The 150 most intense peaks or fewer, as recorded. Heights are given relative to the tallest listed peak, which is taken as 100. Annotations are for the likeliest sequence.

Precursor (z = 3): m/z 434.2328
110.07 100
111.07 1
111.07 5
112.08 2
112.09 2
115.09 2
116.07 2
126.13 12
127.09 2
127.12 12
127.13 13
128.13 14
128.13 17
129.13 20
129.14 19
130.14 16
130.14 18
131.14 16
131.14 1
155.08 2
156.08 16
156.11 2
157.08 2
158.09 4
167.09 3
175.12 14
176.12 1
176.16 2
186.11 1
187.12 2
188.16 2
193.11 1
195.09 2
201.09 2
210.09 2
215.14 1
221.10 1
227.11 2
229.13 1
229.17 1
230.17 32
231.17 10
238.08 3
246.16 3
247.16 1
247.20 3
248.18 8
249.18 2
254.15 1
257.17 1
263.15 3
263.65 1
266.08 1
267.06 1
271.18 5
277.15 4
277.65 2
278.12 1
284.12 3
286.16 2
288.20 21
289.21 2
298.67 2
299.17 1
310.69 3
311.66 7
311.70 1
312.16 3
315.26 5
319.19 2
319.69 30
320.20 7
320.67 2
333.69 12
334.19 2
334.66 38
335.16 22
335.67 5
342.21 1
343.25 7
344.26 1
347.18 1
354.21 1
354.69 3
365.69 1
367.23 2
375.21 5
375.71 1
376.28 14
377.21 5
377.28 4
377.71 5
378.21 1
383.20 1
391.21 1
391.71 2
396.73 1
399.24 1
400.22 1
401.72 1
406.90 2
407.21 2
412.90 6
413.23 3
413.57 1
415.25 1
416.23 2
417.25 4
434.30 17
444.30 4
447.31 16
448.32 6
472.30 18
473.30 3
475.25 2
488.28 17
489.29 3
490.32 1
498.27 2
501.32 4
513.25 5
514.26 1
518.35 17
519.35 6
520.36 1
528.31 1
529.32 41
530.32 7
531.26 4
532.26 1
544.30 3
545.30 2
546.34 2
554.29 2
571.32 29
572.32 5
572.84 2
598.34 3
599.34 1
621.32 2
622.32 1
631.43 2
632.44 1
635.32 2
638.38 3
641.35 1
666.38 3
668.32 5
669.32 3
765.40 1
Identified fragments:
- y1 +R, 175.12
- y2 +L, 288.20
- y3 +E, 417.25
- y4 +A, 488.28
- y5 +M[+15.9949], 635.32
- b1 +[+229.1629]-L, 343.25
- b2 +E, 472.30
- b3 +G, 529.32
- b4 +H, 666.38
- b4++, 333.69
- b5++ +M[+15.9949], 407.21
- y1-NH3, 158.09
- y2-NH3, 271.18
- y3-H2O, 399.24
- y3-NH3, 400.22
- y5-CH4SO, 571.32
- y7-CH4SO, 765.40
- a1, 315.26
- a2, 444.30
- a3, 501.32
- a4, 638.38
- precursor-CH4SO+++, 412.90
- internal-GH-CO, 167.09
- internal-GH, 195.09
- internal-AE, 201.09
- imm(H), 110.07
- imm(R-NH3), 112.09
- whole tag, 230.17
- reporter, 126.13
- reporter, 127.12
- reporter, 127.13
- reporter, 128.13
- reporter, 128.13
- reporter, 129.13
- reporter, 129.14
- reporter, 130.14
- reporter, 130.14
- reporter, 131.14
- reporter, 131.14
- imm(H) M+1, 111.07
- y1 M+1, 176.12
- whole tag M+1, 231.17
- y2 M+1, 289.21
- b4++ M+1, 334.19
- b1 M+1, 344.26
- precursor-CH4SO+++ M+1, 413.23
- precursor-CH4SO+++ M+2, 413.57
- b2 M+1, 473.30
- y4 M+1, 489.29
- b3 M+1, 530.32
- y5-CH4SO M+1, 572.32
Match: [+229.1629]-LEGHM[+15.9949]AELR (99%)
Modified residues: a TMT 6/10/11-plex tag on the N-terminus and oxidation on M5; Precursor error: -3.3 ppm; Share of listed intensity explained: 59%; Bonds covered: 8 of 8; Source protein: Obscurin (OBSCN, A0A9L0SKN7); Location: 2755-2763; Taxon: Equus caballus; Precursor neutral mass: 1299.677 Da

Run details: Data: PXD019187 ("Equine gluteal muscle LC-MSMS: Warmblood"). Species: Equus caballus. Conditions of this sample: strain: Warmblood; material: gluteus medius muscle; mixed groups: myofibrillar myopathy and control horses in one TMT10 set; extract: RIPA buffer protein extract, tryptic peptides. Cleaved with trypsin. MS instrument: Q Exactive HF.